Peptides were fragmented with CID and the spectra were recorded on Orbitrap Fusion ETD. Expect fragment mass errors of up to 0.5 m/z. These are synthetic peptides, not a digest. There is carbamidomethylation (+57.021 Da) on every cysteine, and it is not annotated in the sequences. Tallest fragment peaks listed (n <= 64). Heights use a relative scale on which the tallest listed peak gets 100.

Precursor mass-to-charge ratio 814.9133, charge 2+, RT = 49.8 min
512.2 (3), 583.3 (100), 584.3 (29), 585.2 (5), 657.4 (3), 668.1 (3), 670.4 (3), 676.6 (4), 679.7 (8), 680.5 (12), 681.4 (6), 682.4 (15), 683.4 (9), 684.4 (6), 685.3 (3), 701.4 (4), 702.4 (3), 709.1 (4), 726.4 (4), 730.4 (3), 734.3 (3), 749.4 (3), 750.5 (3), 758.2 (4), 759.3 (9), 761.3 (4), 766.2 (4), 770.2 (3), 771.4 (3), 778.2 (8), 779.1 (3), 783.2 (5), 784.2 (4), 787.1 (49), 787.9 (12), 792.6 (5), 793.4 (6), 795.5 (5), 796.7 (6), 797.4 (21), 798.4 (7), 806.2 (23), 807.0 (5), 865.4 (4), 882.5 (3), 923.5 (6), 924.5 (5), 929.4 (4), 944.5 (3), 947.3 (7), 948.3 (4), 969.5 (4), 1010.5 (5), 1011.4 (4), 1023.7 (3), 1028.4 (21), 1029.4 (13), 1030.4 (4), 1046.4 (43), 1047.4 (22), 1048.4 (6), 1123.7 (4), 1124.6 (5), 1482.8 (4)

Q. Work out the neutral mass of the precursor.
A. The calculation (m/z − 1.00728) × 2 returns 1627.812 Da.

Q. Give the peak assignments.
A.
y5	583.3
y6 +V	682.4
y7 +L	795.5
y8 +S	882.5
y9 +S	969.5
b8	947.3
b9 +V	1046.4
y8-NH3	865.4
b8-H2O	929.4
b9-H2O	1028.4
y5 13C	584.3
y6 13C	683.4
b8 13C	948.3
b9-H2O 13C	1029.4
b9 13C	1047.4

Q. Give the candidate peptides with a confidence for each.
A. MMYSFSSLVPPTIR, near certain

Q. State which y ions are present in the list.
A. y5, y6, y7, y8 and y9.